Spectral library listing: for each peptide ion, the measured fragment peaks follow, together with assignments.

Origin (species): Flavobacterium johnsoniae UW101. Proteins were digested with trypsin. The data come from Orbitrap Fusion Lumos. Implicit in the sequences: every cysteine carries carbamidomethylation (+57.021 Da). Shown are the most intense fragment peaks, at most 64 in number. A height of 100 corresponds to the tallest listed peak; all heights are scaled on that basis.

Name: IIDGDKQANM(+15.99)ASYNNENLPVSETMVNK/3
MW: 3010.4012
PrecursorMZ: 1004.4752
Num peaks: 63
158.4638 9
168.0654 24
169.1333 20 int. PV-CO
169.5790 10
176.0981 10
176.8281 9
178.2177 12
187.7686 10
197.1286 19 int. PV
199.1804 100 a2
204.0865 31
226.0824 12 int. NE-H2O
226.1189 11
227.1755 26 b2
240.4749 13
244.0932 20 int. NE
244.1293 30 y2-NH3
261.1559 40 y2
278.1138 17 int. YN
284.1602 20 int. PVS
297.0060 12
358.1358 12 int. NNE
360.2242 34 y3
413.2037 13 int. PVSE
431.1580 18
491.2627 18 y4
502.7582 15 y9 2+
514.2493 18 b5
525.0468 12
530.2300 16
548.2375 23
586.2689 13
592.3132 37 y5
601.3313 22
620.8008 13
627.2813 17
645.2908 23 int. PVSETM
744.3632 25
752.3976 16 b7-H2O
770.4038 32 b7
808.3878 86 y7
814.4386 13
841.4456 29 b8
861.3881 16
901.5723 12
907.4525 28 y8
919.3912 12
948.4134 14
956.4941 20
973.4640 15
987.4905 16 y9-NH3
1020.5035 26
1103.5299 17
1117.5919 38 y10
1125.5808 13
1157.5448 19
1173.5619 16 b11
1231.6333 20 y11
1242.0621 23
1342.6289 15
1352.5992 12
1360.6610 15
1424.6361 16 b26-NH3 2+
How sure: secure

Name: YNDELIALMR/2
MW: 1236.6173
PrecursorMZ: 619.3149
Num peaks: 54
112.8986 4
115.2714 5
115.2831 4
118.3596 5
120.0804 12
126.0908 4
129.1017 10
131.7264 5
136.0751 100 Y immonium
136.0811 11
147.2527 6
152.5402 5
157.1756 6
173.8170 6
175.1183 7 y1
183.3770 7
191.0818 8
199.1804 9 int. LI-CO
227.1751 9 int. LI
230.0766 9 int. ND
233.0918 25
250.1176 7 a2
261.0867 13 b2-NH3
274.1870 22
278.1133 23 b2
289.1335 9 y2-NH3
306.1588 8 y2
330.1660 11
359.1205 8 int. NDE
369.1051 6
376.1140 13 b3-NH3
393.1397 18 b3
459.1512 9
477.1606 10
490.2802 58 y4
505.1555 11 b4-NH3
522.7542 7
574.7494 7
590.2416 8
603.3643 68 y5
716.4480 52 y6
725.4574 10
796.4668 18
828.4271 8
845.4908 41 y7
899.4595 8
912.6841 8
960.5162 74 y8
961.6192 8
1012.3773 8
1012.5453 12
1039.0869 7
1074.5555 26 y9
1227.0115 8
How sure: secure

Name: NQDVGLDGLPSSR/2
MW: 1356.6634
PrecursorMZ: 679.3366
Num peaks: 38
120.0802 5
121.6560 4
123.1209 4
129.1016 15
132.0761 16
136.0749 6
137.7757 5
140.5876 4
147.1125 7
155.9003 5
158.9364 5
175.1184 10 y1
183.8323 5
209.0543 5
216.8925 5
224.9900 5
225.1919 6
226.0820 28 b2-NH3
243.1082 43 b2
324.0819 8
341.1088 18 b3-NH3
358.1352 43 b3
371.4044 6
429.2073 12 y4-NH3
446.2351 41 y4
457.2032 6 b4
494.1845 6
616.3407 46 y6
666.1262 6
704.5912 6
731.3678 39 y7
844.4501 18 y8
900.9332 6
901.4712 100 y9
1000.5380 30 y10
1026.5559 7
1115.5679 50 y11
1253.6161 7
How sure: secure

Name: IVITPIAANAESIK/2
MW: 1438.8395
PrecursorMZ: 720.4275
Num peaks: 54
125.4537 3
129.1022 3 y1-H2O
136.0754 4
142.1220 3
143.9436 3
147.1124 8 y1
171.1119 4
178.2194 4
183.1491 14 int. PI-CO
185.1648 51 a2
186.0875 3 int. AN
187.1441 5 int. IT-CO
211.1441 7 int. PI
213.1598 75 b2
215.1390 21 int. IT
227.1391 14
255.1339 9
256.3415 4
282.1819 6 int. PIA
314.2084 8 int. VIT
326.2441 15 b3
347.2294 4 y3
427.2922 10 b4
429.0365 4
440.0833 3
449.0568 4
474.6017 4
507.2864 21 y10 2+
547.3121 5 y5
605.8480 5
642.0960 4
660.2349 4
661.3538 12 y6
665.8625 4
667.3452 4
672.1476 4
729.8930 4
732.3903 16 y7
737.3420 4
754.3700 4
755.3833 4
797.9646 4
803.4263 42 y8
820.3946 4
849.4481 5
892.4539 6
916.5101 14 y9
944.4471 7
1013.5633 100 y10
1114.6112 31 y11
1121.5256 17
1186.5234 8
1227.6959 21 y12
1363.5358 4
How sure: secure

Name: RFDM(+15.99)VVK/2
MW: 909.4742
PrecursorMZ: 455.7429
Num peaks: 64
110.0705 4
120.0798 4 F immonium
129.0969 6
129.1015 73 y1-H2O
130.0855 62 y1-NH3
131.1168 4
136.0750 6
140.2448 3
147.1121 82 y1
157.1076 5
171.0753 4
171.1481 6
173.1279 6
175.1183 9
178.2097 4
180.7040 4
183.1485 4
189.2020 4
192.1585 4
204.8129 5
228.1696 8 y2-H2O
230.1618 5
238.5373 5
242.1486 5
246.1806 32 y2
268.0178 4
276.1817 7 a2
283.6227 25 b4 2+
287.1604 21
304.1777 5 b2
316.2465 4
319.1598 8
333.1579 5 b5 2+
333.8980 4
338.2151 4
391.2083 10 a3
402.1741 5 b3-NH3
402.7210 10
419.2026 70 b3
423.7441 94 precursor-CH4SO 2+
423.7736 7
428.2871 10 y4-CH4SO
473.3073 14
502.2396 29 b4-CH4SO
547.2965 7
549.2097 5 b4-NH3
566.2377 100 b4
573.3140 30
601.3074 70 b5-CH4SO
620.1208 5
637.3112 54 a5
665.3061 80 b5
672.3807 36
682.3329 11
700.3755 56 b6-CH4SO
706.4032 5
718.3874 6
723.3447 5
736.3779 26 a6
742.3848 8
764.3742 24 b6
781.3983 5
782.3910 6
877.2770 5
How sure: secure